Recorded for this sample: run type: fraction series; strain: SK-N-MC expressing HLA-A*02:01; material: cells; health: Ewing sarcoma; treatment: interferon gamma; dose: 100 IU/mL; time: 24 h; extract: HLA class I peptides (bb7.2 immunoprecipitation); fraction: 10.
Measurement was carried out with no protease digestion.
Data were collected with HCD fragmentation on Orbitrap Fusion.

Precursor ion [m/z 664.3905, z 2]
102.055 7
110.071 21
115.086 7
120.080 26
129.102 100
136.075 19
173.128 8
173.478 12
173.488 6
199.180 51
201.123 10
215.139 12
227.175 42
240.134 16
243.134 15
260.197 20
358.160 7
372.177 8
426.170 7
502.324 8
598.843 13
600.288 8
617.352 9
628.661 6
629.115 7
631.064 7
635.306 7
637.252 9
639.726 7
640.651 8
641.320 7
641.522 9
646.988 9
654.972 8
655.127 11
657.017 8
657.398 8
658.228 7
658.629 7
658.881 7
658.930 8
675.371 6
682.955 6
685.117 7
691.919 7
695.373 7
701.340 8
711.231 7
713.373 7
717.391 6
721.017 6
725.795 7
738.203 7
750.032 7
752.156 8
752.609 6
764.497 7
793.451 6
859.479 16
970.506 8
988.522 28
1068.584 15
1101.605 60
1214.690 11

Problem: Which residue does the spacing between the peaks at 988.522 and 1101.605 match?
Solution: The peaks are 113.083 apart, matching leucine or isoleucine (L/I) with residue mass 113.084.

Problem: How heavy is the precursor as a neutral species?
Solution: The neutral mass is 1326.766 Da, from (m/z − 1.00728) × 2.

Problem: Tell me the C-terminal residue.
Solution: L/I = leucine or isoleucine.

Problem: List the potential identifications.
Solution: ILLEELDLEKL (firm, 99%)

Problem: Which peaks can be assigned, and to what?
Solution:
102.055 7 imm E
110.071 21 unknown
115.086 7 unknown
120.080 26 unknown
129.102 100 unknown
136.075 19 unknown
173.128 8 unknown
173.478 12 unknown
173.488 6 unknown
199.180 51 a2+
201.123 10 unknown
215.139 12 unknown
227.175 42 b2+
240.134 16 unknown
243.134 15 unknown
260.197 20 y2+
358.160 7 ELD internal
372.177 8 LEE internal
426.170 7 unknown
502.324 8 y4+
598.843 13 b10++
600.288 8 unknown
617.352 9 y5+
628.661 6 unknown
629.115 7 unknown
631.064 7 unknown
635.306 7 unknown
637.252 9 unknown
639.726 7 unknown
640.651 8 unknown
641.320 7 unknown
641.522 9 unknown
646.988 9 unknown
654.972 8 unknown
655.127 11 unknown
657.017 8 unknown
657.398 8 unknown
658.228 7 unknown
658.629 7 unknown
658.881 7 unknown
658.930 8 unknown
675.371 6 unknown
682.955 6 unknown
685.117 7 unknown
691.919 7 unknown
695.373 7 unknown
701.340 8 unknown
711.231 7 unknown
713.373 7 unknown
717.391 6 unknown
721.017 6 unknown
725.795 7 unknown
738.203 7 unknown
750.032 7 unknown
752.156 8 unknown
752.609 6 unknown
764.497 7 unknown
793.451 6 unknown
859.479 16 y7+
970.506 8 y8-H2O+
988.522 28 y8+
1068.584 15 b9+
1101.605 60 y9+
1214.690 11 y10+

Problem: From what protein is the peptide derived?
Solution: Ankyrin repeat domain-containing protein 17 (ANKRD17, O75179), residues 1458 to 1468.

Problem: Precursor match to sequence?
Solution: That is an error of +1.4 ppm, since the calculated m/z is 664.3896.

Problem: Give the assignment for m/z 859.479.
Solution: The ion y7+ accounts for m/z 859.479: the last 7 residues (ELDLEKL), charge 1+.

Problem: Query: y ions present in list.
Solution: y2, y4, y5, y7, y8, y9 and y10.